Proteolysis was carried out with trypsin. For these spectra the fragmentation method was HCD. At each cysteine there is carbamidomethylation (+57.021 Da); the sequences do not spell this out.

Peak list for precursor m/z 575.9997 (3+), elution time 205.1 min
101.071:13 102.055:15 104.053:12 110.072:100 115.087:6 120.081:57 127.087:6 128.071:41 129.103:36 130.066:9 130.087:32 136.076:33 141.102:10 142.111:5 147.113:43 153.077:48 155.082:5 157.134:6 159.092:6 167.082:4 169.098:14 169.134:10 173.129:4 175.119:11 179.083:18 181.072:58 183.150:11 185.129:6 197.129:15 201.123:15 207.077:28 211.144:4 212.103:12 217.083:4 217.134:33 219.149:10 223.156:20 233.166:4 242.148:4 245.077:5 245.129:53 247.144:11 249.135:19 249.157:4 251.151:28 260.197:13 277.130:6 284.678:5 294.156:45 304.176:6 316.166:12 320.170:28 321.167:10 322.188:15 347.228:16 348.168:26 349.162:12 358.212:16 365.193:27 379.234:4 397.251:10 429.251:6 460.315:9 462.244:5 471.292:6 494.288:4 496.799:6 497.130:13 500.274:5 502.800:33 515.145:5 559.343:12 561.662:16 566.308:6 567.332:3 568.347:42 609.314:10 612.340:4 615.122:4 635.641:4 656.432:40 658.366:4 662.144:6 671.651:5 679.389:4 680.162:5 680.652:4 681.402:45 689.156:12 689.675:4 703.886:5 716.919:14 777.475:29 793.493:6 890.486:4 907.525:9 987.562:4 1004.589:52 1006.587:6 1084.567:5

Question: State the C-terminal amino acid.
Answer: K (lysine).

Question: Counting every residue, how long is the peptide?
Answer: The peptide is 15 residues long.

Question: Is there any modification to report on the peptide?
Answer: Yes. Present: carbamylation on the N-terminus.

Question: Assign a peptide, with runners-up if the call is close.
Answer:
1. (+43.01)-HLAPFLPNHPVISLK, 0.99

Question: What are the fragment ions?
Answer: imm(H) 110.07 | imm(F) 120.08 | y1-H2O 129.10 | y1-NH3 130.09 | internal-AP-CO 141.10 | y1 147.11 | a1 153.08 | internal-LA-CO 157.13 | internal-AP 169.10 | internal-PV-CO 169.13 | internal-IS-CO 173.13 | b1 181.07 | internal-LP-CO 183.15 | internal-LA 185.13 | internal-PV 197.13 | internal-IS 201.12 | internal-LP 211.14 | internal-PN 212.10 | internal-PF-CO 217.13 | internal-PF 245.13 | y2 260.20 | b2 294.16 | internal-APF 316.17 | y3 347.23 | internal-PNH 349.16 | internal-PFL 358.21 | b3 365.19 | y7²⁺ 397.25 | internal-LAPF 429.25 | y4 460.32 | b4 462.24 | y9-NH3²⁺ 494.29 | y9²⁺ 502.80 | y10²⁺ 559.34 | b5 609.31 | y6 656.43 | internal-PNHPVI 658.37 | y12²⁺ 681.40 | y13²⁺ 716.92 | y7 793.49 | y9-NH3 987.56 | y9 1004.59

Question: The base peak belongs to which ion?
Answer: The signal at m/z 110.072 is annotated imm(H): the immonium ion of histidine.